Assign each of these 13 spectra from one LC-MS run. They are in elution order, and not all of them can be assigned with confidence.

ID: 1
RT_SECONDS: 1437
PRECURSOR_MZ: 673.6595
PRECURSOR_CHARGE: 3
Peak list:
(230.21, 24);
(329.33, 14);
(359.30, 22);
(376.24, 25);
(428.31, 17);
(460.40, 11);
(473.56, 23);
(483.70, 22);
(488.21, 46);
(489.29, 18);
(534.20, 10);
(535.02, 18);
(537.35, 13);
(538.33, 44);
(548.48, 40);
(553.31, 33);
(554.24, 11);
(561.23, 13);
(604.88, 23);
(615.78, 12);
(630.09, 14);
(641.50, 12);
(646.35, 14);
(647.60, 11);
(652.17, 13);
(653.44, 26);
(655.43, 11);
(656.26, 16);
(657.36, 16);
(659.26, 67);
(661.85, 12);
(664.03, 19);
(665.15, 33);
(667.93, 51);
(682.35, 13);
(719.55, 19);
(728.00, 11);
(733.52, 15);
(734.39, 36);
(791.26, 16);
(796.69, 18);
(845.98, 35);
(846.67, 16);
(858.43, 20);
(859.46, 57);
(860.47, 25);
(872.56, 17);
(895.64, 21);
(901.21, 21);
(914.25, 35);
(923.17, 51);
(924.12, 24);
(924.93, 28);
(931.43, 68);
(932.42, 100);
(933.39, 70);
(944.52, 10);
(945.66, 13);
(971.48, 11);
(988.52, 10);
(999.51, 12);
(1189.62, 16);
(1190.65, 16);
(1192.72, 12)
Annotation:
553.31: y4
682.35: y5 +E
538.33: y8^2 +E(na)LE
728.00: y11^2 +SYE
796.69: y12^2 +H
845.98: y13^2 +V
329.33: b1 +(tmt)-V
428.31: b2 +V
944.52: b6
548.48: b7^2 +E(na)
604.88: b8^2 +L
791.26: b11^2 +EEN
872.56: b12^2 +Y
923.17: b13^2 +T
1190.65: b8-H2O
537.35: a3
667.93: p-H2O^3
554.24: y4+i
Suggested sequence: (tmt)-VVHSYEELEENYTR, carrying a sodium ion in place of a proton (+21.982 Da) at an undetermined site
Match confidence: 0.90

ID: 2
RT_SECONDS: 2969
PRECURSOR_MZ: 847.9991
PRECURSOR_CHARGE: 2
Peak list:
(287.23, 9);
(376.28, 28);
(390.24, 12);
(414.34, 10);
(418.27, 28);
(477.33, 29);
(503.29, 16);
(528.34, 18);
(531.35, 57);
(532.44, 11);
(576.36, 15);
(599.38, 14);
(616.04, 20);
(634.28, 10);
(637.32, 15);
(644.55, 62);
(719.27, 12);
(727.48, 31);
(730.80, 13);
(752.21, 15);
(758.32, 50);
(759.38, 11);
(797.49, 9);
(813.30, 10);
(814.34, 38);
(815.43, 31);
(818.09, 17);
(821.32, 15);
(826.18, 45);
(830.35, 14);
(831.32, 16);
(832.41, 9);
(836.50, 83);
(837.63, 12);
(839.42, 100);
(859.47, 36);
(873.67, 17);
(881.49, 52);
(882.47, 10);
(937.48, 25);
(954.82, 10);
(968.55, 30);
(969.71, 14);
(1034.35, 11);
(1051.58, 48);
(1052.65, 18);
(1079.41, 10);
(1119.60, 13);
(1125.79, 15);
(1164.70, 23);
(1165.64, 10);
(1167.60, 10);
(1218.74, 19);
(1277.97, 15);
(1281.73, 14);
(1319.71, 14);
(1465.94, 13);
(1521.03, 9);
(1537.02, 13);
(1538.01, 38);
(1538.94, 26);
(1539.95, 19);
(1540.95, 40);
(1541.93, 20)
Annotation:
376.28: y1 +K(tmt)
477.33: y2 +T
576.36: y3 +V
836.50: y5 +PY
937.48: y6 +T
1051.58: y7 +N
1164.70: y8 +I
287.23: b1 +(tmt)-G
418.27: b2 +M
531.35: b3 +L
644.55: b4 +I
758.32: b5 +N
859.47: b6 +T
1119.60: b8 +PY
1218.74: b9 +V
1319.71: b10 +T
390.24: a2
503.29: a3
839.42: p-H2O^2
532.44: b3+i
759.38: b5+i
837.63: y5+i
1052.65: y7+i
1165.64: y8+i
Suggested sequence: (tmt)-GMLINTPYVTK(tmt)
Match confidence: 0.99

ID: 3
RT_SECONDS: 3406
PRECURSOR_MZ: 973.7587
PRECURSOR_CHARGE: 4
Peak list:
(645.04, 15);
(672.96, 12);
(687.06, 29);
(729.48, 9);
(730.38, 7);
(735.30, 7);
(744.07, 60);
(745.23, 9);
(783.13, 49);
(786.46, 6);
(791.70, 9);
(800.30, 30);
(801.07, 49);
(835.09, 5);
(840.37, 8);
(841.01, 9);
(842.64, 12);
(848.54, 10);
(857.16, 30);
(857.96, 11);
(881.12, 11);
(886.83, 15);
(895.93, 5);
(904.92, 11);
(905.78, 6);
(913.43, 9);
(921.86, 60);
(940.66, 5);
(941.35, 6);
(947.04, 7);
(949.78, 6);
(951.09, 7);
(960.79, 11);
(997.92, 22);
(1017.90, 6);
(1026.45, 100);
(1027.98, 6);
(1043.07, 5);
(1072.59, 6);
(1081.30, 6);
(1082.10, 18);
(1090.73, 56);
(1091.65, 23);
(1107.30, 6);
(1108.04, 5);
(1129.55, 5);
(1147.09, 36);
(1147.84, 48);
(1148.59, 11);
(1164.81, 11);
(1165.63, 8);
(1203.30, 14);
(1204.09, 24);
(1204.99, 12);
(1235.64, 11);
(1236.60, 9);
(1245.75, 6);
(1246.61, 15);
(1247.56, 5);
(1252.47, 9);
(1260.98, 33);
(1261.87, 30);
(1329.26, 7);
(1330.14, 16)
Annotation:
645.04: y12^2
783.13: y14^2 +FE
904.92: y16^2 +ED
997.92: y18^2 +GQ
1026.45: y19^2 +G
1090.73: y20^2 +E
1147.09: y21^2 +L
1204.09: y22^2 +L
1260.98: y23^2 +N
1329.26: y24^2 +H
886.83: y24^3
729.48: b4
842.64: b5 +I
1072.59: b7 +ET
1235.64: b8 +Y
687.06: b9^2 +H
744.07: b10^2 +N
800.30: b11^2 +L
857.16: b12^2 +L
921.86: b13^2 +E
1107.30: b17^2
1164.81: b18^2 +D
1236.60: b8+i
Suggested sequence: LEK(tmt)EIETYHNLLEGGQEDFESSGAGK(tmt)IGLGGR
Match confidence: 0.90

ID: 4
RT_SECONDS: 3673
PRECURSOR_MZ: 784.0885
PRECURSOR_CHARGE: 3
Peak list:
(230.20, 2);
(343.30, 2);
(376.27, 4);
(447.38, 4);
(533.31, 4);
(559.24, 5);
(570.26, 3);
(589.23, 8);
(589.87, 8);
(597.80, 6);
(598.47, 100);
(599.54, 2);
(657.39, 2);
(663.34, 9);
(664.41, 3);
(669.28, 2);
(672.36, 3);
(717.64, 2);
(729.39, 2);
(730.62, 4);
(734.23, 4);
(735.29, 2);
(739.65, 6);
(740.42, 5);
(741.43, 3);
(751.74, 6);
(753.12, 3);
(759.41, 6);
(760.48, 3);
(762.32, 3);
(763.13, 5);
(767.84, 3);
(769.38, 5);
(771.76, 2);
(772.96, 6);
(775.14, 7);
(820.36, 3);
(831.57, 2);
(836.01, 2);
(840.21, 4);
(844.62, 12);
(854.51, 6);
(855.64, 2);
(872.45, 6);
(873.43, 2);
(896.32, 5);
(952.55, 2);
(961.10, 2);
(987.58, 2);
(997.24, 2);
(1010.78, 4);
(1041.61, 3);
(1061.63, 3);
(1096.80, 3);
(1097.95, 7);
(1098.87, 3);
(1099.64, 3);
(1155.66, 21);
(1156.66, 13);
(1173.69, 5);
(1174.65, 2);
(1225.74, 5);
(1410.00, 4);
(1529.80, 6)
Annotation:
376.27: y1 +K(tmt)
447.38: y2 +A
343.30: y4^2 +SE(na)
840.21: y14^2
961.10: y16^2 +EL
1010.78: y17^2 +V
559.24: b3 +(tmt)-TVE
672.36: b4 +L
759.41: b5 +S
872.45: b6 +I
1155.66: b9 +PAD
589.23: y9-H2O^2
854.51: b6-H2O
844.62: a6
598.47: y3 or y9^2
760.48: b5+i
855.64: b6-H2O+i
873.43: b6+i
1156.66: b9+i
Suggested sequence: (tmt)-TVELSIPADPANLDSEAK(tmt) and a sodium ion in place of a proton (+21.982 Da), position not fixed by the fragments
Match confidence: 0.90

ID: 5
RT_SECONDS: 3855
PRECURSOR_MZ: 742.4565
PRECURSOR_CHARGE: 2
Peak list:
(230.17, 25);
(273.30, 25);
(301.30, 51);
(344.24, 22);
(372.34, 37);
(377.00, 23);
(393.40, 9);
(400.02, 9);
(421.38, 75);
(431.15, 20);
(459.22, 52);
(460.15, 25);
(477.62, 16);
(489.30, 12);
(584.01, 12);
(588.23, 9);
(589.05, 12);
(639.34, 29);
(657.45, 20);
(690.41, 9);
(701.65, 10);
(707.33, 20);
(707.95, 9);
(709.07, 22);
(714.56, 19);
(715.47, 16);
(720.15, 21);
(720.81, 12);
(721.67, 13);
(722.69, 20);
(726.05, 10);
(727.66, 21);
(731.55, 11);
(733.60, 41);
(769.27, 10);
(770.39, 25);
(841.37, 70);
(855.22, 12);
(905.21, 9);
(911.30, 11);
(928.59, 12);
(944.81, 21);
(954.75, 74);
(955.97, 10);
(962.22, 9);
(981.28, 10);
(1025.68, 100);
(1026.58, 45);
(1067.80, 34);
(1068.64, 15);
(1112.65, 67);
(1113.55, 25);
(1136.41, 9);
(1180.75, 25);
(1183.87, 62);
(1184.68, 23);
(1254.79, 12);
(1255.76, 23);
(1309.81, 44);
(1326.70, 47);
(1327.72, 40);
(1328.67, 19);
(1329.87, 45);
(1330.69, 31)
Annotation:
714.56: y6
928.59: y8 +TI
1025.68: y9 +P
1112.65: y10 +S
1183.87: y11 +A
301.30: b1 +(tmt)-A
372.34: b2 +A
459.22: b3 +S
657.45: b5 +PT
770.39: b6 +I
841.37: b7 +A
954.75: b8 +L
1067.80: b9 +L
1180.75: b10 +L
1309.81: b11 +E
639.34: b5-H2O
273.30: a1
344.24: a2
431.15: a3
733.60: p-H2O^2
1026.58: y9+i
1068.64: b9+i
1113.55: y10+i
1184.68: y11+i
Suggested sequence: (tmt)-AASPTIALLLER
Match confidence: 0.99

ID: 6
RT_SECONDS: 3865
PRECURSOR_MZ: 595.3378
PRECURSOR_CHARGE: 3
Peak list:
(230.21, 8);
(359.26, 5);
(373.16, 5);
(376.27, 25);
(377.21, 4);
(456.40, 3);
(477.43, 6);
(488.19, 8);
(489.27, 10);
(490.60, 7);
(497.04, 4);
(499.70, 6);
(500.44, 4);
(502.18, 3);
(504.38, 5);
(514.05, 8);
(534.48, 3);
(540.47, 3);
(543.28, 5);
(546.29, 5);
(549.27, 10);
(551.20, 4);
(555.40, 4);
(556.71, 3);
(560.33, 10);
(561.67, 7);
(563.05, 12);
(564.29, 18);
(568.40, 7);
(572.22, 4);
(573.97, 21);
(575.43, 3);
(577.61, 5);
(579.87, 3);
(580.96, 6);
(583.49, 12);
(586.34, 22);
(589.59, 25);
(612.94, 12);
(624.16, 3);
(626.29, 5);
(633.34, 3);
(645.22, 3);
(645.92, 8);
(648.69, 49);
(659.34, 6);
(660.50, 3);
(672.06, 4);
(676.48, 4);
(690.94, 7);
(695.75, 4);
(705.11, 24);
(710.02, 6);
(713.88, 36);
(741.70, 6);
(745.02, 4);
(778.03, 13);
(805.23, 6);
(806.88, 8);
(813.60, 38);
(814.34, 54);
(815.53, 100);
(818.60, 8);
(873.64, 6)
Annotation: -
Suggested sequence: unidentified

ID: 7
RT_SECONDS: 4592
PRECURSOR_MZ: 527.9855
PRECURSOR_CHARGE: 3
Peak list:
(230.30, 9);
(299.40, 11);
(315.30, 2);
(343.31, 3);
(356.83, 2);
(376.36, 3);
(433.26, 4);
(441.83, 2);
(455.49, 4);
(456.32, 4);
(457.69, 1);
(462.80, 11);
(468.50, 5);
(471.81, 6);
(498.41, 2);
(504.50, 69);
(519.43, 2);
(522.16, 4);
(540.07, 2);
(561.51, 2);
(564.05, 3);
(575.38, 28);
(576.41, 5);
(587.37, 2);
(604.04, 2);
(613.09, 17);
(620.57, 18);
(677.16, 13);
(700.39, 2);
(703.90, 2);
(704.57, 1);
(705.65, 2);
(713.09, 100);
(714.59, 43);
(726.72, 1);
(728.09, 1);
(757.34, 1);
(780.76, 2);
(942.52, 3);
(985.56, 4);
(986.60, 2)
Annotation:
376.36: y1 +K(tmt)
575.38: y4 +AAG
356.83: y5^2 +D(na)
441.83: y7^2 +GL
498.41: y8^2 +L
564.05: y9^2 +M
620.57: y10^2 +L
343.31: b1 +(tmt)-I
604.04: b10^2
504.50: y3 or b7^2
522.16: p-H2O^3
576.41: y4+i
Suggested sequence: (tmt)-ILMLGLDAAGK(tmt) with a sodium ion in place of a proton (+21.982 Da); the site is not settled
Match confidence: 0.90

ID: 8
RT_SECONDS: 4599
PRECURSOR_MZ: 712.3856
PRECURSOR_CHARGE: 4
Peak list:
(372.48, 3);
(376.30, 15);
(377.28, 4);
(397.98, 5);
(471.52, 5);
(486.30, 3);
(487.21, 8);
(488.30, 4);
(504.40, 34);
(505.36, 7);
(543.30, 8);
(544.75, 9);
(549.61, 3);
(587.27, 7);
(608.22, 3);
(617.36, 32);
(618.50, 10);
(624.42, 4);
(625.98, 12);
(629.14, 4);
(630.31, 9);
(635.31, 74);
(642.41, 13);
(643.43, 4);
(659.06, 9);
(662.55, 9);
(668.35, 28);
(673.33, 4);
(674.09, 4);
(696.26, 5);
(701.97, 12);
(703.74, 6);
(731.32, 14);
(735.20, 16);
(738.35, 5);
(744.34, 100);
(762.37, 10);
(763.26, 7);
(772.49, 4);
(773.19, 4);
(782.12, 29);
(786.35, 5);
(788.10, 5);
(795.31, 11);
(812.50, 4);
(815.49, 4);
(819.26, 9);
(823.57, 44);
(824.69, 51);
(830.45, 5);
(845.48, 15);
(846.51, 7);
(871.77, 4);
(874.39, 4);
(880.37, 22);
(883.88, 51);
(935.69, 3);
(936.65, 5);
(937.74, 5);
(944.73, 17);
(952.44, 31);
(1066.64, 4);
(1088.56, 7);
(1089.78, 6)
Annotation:
376.30: y1 +K(tmt)
504.40: y2 +Q
617.36: y3 +L
845.48: y5 +EV
662.55: y9^2
731.32: y10^2 +D(na)
795.31: y11^2 +Q
823.57: y12^2 +G
880.37: y13^2 +L
543.30: b3 +(tmt)-EAI
642.41: b4 +V
830.45: b6 +TS
1088.56: b8 +EE
762.37: b12^2
819.26: b13^2 +L
883.88: b14^2 +E
952.44: b15^2 +H
486.30: y2-H2O
812.50: b6-H2O
630.31: y14^3 or b10^2
944.73: y6 or y14^2
377.28: y1+i
505.36: y2+i
618.50: y3+i
643.43: b4+i
846.51: y5+i
Suggested sequence: (tmt)-EAIVTSEELGQDLEHVEVLQK(tmt) with a sodium ion in place of a proton (+21.982 Da); the site is not settled
Match confidence: 0.90

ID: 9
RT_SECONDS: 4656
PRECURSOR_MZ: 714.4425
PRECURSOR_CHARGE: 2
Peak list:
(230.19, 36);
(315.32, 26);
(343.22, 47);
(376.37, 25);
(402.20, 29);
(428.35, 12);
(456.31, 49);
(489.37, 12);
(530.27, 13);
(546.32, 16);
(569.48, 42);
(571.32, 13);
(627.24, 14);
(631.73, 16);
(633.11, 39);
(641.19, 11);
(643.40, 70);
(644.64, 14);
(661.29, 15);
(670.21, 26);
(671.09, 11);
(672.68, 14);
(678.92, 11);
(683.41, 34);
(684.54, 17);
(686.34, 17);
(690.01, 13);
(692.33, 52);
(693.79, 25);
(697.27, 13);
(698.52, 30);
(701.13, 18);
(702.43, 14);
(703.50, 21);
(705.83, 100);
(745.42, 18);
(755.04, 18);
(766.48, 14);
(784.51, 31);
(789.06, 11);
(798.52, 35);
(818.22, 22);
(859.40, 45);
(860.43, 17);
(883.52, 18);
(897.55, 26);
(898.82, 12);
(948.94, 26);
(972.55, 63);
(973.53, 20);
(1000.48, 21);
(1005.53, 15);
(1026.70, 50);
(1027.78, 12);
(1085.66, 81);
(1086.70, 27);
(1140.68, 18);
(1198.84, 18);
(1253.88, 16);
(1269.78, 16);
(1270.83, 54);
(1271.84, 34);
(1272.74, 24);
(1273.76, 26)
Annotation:
402.20: y3 +NLR
745.42: y6 +TLE
859.40: y7 +N
972.55: y8 +L
1085.66: y9 +L
343.22: b1 +(tmt)-L
456.31: b2 +L
569.48: b3 +L
683.41: b4 +N
784.51: b5 +T
897.55: b6 +L
1026.70: b7 +E
1140.68: b8 +N
1253.88: b9 +L
766.48: b5-H2O
315.32: a1
428.35: a2
705.83: p-H2O^2
684.54: b4+i
860.43: y7+i
973.53: y8+i
1027.78: b7+i
1086.70: y9+i
Suggested sequence: (tmt)-LLLNTLENLR
Match confidence: 0.99

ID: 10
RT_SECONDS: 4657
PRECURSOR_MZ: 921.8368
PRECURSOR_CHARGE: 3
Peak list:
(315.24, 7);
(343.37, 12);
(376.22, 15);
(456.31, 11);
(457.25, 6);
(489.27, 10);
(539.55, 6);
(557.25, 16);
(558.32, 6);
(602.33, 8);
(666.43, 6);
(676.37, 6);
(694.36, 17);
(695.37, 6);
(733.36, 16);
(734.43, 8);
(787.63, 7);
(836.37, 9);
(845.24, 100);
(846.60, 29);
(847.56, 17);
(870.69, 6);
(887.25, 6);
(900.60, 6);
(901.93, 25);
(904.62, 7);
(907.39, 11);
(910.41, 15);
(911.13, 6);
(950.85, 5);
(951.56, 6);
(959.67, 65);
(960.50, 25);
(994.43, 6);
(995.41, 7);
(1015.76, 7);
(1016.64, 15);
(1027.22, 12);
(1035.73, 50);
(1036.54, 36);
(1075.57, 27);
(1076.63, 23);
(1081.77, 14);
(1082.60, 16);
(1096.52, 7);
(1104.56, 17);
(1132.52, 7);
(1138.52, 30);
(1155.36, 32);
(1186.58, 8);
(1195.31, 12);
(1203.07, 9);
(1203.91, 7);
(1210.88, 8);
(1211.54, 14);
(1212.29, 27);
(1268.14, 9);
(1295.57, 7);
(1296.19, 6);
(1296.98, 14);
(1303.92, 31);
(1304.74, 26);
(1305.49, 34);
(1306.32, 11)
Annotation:
376.22: y1 +K(tmt)
489.27: y2 +I
602.33: y3 +L
733.36: y4 +M
846.60: y5 +I
1075.57: y7 +ND
1035.73: y16^2
1211.54: y19^2 +ITH
456.31: b2 +(tmt)-II
557.25: b3 +T
694.36: b4 +H
845.24: b13^2
901.93: b14^2 +N
959.67: b15^2 +D
1081.77: b17^2 +IM
676.37: b4-H2O
315.24: a1
666.43: a4
836.37: b13-NH3^2 or b13-H2O^2
1138.52: b18^2 or a8
558.32: b3+i
695.37: b4+i
734.43: y4+i
847.56: y5+i
1076.63: y7+i
Suggested sequence: (tmt)-IITHPNFNGNTLDNDIMLIK(tmt) and a sodium ion in place of a proton (+21.982 Da), position not fixed by the fragments
Match confidence: 0.90

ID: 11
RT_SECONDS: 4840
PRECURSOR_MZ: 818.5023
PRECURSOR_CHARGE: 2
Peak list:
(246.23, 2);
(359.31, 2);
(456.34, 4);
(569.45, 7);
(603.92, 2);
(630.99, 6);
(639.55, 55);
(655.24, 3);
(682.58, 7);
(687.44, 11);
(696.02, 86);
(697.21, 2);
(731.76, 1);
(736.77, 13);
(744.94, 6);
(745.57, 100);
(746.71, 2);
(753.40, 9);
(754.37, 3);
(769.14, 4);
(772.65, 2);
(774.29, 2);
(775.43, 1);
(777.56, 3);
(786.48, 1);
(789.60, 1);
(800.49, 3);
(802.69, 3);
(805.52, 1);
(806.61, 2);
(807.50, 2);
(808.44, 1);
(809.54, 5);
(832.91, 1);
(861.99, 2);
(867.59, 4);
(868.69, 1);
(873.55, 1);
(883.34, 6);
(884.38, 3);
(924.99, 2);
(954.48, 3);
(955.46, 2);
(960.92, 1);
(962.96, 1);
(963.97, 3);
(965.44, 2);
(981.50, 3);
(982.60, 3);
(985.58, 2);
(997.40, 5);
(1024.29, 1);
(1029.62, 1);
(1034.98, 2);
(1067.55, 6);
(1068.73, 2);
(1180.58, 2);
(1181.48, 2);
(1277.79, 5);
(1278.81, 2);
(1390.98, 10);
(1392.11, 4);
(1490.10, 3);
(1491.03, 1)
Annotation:
359.31: y3 +LVQ
655.24: y6 +PQA
883.34: y9 +NGG
954.48: y10 +A
1067.55: y11 +L
1180.58: y12 +I
456.34: b2 +(tmt)-LI
569.45: b3 +I
682.58: b4 +L
753.40: b5 +A
867.59: b6 +N
981.50: b8 +GG
1277.79: b11 +PQA
1390.98: b12 +L
1490.10: b13 +V
809.54: p-H2O^2
754.37: b5+i
868.69: b6+i
884.38: y9+i
955.46: y10+i
1068.73: y11+i
1181.48: y12+i
1278.81: b11+i
1392.11: b12+i
1491.03: b13+i
Suggested sequence: (tmt)-LIILANGGPQALVQ
Match confidence: 0.99

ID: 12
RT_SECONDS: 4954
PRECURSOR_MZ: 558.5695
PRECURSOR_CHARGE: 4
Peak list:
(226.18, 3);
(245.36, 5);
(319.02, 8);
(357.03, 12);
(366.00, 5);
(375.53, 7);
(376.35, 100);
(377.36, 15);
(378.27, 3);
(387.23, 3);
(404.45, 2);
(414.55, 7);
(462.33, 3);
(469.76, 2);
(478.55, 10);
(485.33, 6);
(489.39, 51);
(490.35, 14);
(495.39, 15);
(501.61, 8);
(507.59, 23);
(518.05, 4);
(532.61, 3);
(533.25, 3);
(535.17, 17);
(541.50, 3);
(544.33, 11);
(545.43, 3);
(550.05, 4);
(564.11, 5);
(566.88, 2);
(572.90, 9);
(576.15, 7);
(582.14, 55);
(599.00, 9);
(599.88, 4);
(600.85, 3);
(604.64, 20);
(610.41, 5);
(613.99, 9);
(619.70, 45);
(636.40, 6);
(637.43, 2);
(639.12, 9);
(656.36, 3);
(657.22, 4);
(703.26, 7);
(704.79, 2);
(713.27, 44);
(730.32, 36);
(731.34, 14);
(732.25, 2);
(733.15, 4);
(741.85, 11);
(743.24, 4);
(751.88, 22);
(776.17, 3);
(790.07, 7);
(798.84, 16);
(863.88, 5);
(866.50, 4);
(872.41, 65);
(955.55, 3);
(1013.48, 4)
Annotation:
376.35: y1 +K(tmt)
489.39: y2 +I
636.40: y3 +F
319.02: y3^2
518.05: y7^2
582.14: y8^2 +E
639.12: y9^2 +L
751.88: y11^2 +PQ
544.33: b3 +(tmt)-SLN
730.32: b4 +W
955.55: b6 +PQ
478.55: b6^2
535.17: b7^2 +L
656.36: b9^2 +EN
713.27: b10^2 +I
741.85: b11^2 +G
798.84: b12^2 +N
872.41: b13^2 +F
377.36: y1+i
490.35: y2+i
545.43: b3+i
637.43: y3+i
731.34: b4+i
Suggested sequence: (tmt)-SLNWPQLENIGNFIK(tmt)
Match confidence: 0.99

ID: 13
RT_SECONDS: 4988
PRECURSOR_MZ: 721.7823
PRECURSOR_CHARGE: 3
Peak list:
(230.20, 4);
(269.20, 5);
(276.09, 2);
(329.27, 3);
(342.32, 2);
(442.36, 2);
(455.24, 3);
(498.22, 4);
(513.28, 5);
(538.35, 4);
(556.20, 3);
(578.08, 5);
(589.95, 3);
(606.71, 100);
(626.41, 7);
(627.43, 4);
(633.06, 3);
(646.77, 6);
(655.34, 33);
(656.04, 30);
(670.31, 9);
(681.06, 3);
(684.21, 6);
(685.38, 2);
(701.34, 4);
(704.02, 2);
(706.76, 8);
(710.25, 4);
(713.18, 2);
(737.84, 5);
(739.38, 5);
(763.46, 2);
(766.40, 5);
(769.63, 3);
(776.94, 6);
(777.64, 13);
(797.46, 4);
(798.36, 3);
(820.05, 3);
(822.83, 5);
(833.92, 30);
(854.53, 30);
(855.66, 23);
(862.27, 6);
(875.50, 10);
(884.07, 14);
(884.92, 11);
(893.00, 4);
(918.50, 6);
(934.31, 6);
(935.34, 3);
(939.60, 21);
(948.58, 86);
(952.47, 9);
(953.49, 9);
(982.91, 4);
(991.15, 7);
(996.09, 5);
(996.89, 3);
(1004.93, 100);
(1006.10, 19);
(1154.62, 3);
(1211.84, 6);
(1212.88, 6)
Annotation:
269.20: y2 +LH
498.22: y4 +TQ
952.47: y8
655.34: y9^2 +K(tmt)
769.63: y11^2 +LD
329.27: b1 +(tmt)-V
442.36: b2 +L
626.41: b4 +AL
854.53: b6 +LD
1211.84: b7 +K(tmt)
606.71: b7^2
776.94: b10^2 +PPF
833.92: b11^2 +L
884.07: b12^2 +T
948.58: b13^2 +Q
1004.93: b14^2 +L
875.50: b12-NH3^2 or b12-H2O^2
627.43: b4+i
Suggested sequence: (tmt)-VLALLDK(tmt)PPFLTQLH
Match confidence: 0.99

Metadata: The analysed material came from Homo sapiens. The sample: material: cells (streptavidin-enriched proximity-labeled proteins); genotype: doxycycline-inducible AT1R-APEX overexpression; extract: biotin-streptavidin enrichment; method: TMT multiplexed labeling, Orbitrap. Proteolysis: trypsin. How were the ions fragmented? By CID. Fragments were measured at unit resolution, so match them within 0.5 m/z.